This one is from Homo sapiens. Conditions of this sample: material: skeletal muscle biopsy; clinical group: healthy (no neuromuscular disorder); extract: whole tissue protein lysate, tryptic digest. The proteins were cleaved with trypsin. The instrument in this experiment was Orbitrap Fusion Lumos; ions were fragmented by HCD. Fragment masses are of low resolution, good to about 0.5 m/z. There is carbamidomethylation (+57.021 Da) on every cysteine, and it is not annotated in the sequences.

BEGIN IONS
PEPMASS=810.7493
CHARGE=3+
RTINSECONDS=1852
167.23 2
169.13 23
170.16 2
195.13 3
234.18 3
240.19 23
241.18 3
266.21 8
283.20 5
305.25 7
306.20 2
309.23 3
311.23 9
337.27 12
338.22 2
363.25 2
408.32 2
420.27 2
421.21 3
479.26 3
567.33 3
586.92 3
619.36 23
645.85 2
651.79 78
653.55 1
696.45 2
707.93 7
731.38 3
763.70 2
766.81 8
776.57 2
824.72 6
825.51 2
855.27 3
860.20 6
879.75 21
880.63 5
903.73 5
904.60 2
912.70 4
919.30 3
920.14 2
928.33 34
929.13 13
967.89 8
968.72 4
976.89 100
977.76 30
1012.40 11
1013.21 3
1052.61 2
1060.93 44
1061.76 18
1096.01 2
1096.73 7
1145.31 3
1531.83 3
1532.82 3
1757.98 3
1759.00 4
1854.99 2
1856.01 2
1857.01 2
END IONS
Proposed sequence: AAPAPAPPPEPERPKEVEFDASK [0.98]
Modified residues: none
Chemical formula: C109H168N28O35
Monoisotopic mass: 2429.2227 Da
Matched intensity: 68%
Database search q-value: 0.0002
Taxon: Homo sapiens
Order taken from the database: P9-E10, P11-P14, K15-V17, S22-K23
Fragment assignments: 234.18: y2 +SK, 305.25: y3 +A, 420.27: y4 +D, 567.33: y5 +F, 696.45: y6 +E, 1052.61: y9 +KEV, 1531.83: y13, 766.81: y13++, 1757.98: y15 +PE, 879.75: y15++, 586.92: y15+++, 1854.99: y16 +P, 928.33: y16++, 619.36: y16+++, 976.89: y17++ +P, 651.79: y17+++, 1012.40: y18++ +A, 1060.93: y19++ +P, 731.38: y20+++ +A, 763.70: y21+++ +P, 240.19: b3 +AAP, 311.23: b4 +A, 408.32: b5 +P, 479.26: b6 +A, 337.27: b8++ +PP, 283.20: a4, 1532.82: y13 M+1, 1759.00: y15 M+1, 1856.01: y16 M+1